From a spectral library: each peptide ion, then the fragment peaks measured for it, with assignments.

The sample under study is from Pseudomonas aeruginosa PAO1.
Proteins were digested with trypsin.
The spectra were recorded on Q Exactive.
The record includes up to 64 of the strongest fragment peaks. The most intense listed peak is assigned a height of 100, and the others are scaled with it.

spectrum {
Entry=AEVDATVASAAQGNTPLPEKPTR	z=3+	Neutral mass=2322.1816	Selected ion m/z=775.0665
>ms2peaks
(155.081 7)
(173.092 59) (a2)
(173.128 6) (internal-TV-CO)
(195.523 7)
(201.087 100) (b2)
(201.124 9) (internal-TV)
(215.100 7) (internal-VD)
(227.102 8) (internal-PE)
(230.114 9) (internal-ASA)
(254.149 9)
(269.483 7)
(270.108 8)
(286.140 10) (internal-VDA)
(355.198 10) (y6-H2O++)
(364.203 13) (y6++)
(369.177 32)
(373.219 43) (y3)
(415.182 11) (b4)
(481.577 11)
(501.315 28) (y4)
(547.319 9)
(727.408 73) (y6)
(783.906 16) (y15++)
(819.436 51) (y16++)
(869.474 16)
(919.494 10) (y18++)
(937.547 80) (y8)
(955.513 14)
(1012.521 29) (y20++)
(1152.661 12)
(1209.665 41) (y11)
(1337.705 13) (y12)
(1408.758 15) (y13)
}
Match probability: 0.99

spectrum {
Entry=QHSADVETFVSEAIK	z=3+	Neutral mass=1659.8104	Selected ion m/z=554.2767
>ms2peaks
(173.128 12)
(175.118 28)
(199.180 23)
(201.087 14) (internal-EA)
(201.123 84) (internal-VE-CO)
(217.081 14) (internal-SE)
(219.149 15)
(221.104 18)
(221.126 23)
(227.175 18)
(228.134 17)
(229.118 21) (internal-VE)
(244.094 22)
(248.114 18) (b2-H2O)
(249.097 25) (b2-NH3)
(260.196 18) (y2)
(266.123 18) (b2)
(276.155 15)
(288.118 70) (internal-SEA)
(288.203 14)
(343.162 21)
(387.187 21) (internal-VSEA)
(436.231 18)
(481.068 19)
(521.211 65) (b5-H2O)
(522.198 87) (b5-NH3)
(539.217 20) (b5)
(547.307 100) (y5)
(619.272 20)
(620.276 21) (b6-H2O)
(638.287 32) (b6)
(646.376 99) (y6)
(751.323 29)
(768.379 67)
(793.446 22) (y7)
(861.371 21)
(879.382 19)
(881.481 21)
(894.488 25) (y8)
}
Match probability: 0.99

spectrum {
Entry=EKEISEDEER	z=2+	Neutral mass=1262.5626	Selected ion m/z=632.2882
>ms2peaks
(175.119 9) (y1)
(222.124 9)
(240.135 61) (b2-H2O)
(258.146 5) (b2)
(304.163 23) (y2)
(351.166 10)
(369.176 38) (b3-H2O)
(387.188 29) (b3)
(433.205 21) (y3)
(482.261 7) (b4-H2O)
(482.933 6)
(548.233 10) (y4)
(623.287 11) (precursor-H2O++)
(623.779 6) (precursor-NH3++)
(654.873 8)
(677.274 7) (y5)
(764.307 100) (y6)
(877.388 47) (y7)
(989.414 8) (y8-NH3)
(1006.430 65) (y8)
}
Match probability: 0.99

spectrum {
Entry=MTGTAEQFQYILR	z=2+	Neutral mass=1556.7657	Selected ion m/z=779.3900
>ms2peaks
(159.076 8) (internal-TG)
(160.079 56)
(175.119 64) (y1)
(183.149 8)
(185.092 16)
(187.143 10)
(197.128 35)
(201.086 13) (internal-AE)
(205.100 44) (a2)
(212.103 41) (internal-GTA-H2O)
(213.087 11)
(215.139 17)
(229.156 8)
(230.113 64) (internal-GTA)
(233.094 41) (b2)
(242.112 8) (internal-TGT-H2O)
(258.106 10) (internal-EQ)
(260.123 8) (internal-TGT)
(272.106 36) (b3-H2O)
(276.135 8) (internal-QF)
(282.180 29)
(288.202 40) (y2)
(290.118 8) (b3)
(298.213 28)
(313.151 32)
(325.185 29)
(331.160 26) (internal-TGTA)
(339.203 9)
(346.143 9)
(347.231 8)
(395.266 10)
(400.229 28)
(401.289 17) (y3)
(416.199 8)
(426.236 9)
(427.222 11)
(442.192 10)
(471.268 16)
(481.016 10)
(564.347 31) (y4)
(572.316 50)
(606.309 35)
(671.383 37)
(692.409 42) (y5)
(719.392 31)
(767.425 13)
(784.472 14)
(832.479 12)
(839.474 84) (y6)
(913.503 26)
(914.518 11)
(945.563 17)
(950.507 14) (y7-NH3)
(967.535 86) (y7)
(1096.571 99) (y8)
(1113.652 92)
(1114.639 100)
(1167.614 75) (y9)
(1214.701 14)
(1215.694 15)
(1268.659 15) (y10)
(1325.693 83) (y11)
(1426.735 13) (y12)
(1437.704 30)
}
Match probability: 0.99